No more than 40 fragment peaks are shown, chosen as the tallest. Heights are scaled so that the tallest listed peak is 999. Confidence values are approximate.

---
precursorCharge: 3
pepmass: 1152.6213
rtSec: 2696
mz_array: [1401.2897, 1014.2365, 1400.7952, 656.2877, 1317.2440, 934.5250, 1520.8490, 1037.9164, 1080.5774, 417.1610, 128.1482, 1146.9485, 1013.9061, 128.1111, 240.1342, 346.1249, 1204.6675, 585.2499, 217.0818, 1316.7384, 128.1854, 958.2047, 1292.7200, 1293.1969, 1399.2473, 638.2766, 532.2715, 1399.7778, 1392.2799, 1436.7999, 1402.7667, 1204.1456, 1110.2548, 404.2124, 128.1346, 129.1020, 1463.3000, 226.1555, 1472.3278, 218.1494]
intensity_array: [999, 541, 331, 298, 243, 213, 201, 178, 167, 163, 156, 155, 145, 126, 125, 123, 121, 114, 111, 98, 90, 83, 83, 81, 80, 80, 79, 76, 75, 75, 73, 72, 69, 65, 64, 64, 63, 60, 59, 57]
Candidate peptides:
  SEEAPAAPAPKPDDVVLLEQIRDILQKQADAK, probable
Modified residues: none; Molecular formula: C151H251N41O51; Share of listed intensity explained: 30%; Bond coverage: 9 of 31; Taxon: Akkermansia muciniphila
Identified fragments: y1-H2O at 129.1020, b2 at 217.0818, y2 at 218.1494, int(APA) at 240.1342, b3 at 346.1249, y4 at 404.2124, b4 at 417.1610, y5 at 532.2715, b6 at 585.2499, b7-H2O at 638.2766, b7 at 656.2877, precursor-NH3+++ at 1146.9485, y23++ at 1316.7384, y23++ M+1 at 1317.2440, y27-NH3++ at 1463.3000

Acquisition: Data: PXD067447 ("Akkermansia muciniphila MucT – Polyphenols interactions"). Sampled organism(s): Akkermansia muciniphila ATCC BAA-835. Peptides were produced with trypsin as the protease. The mass spectrometer used was Orbitrap Exploris 480, with HCD as the fragmentation method.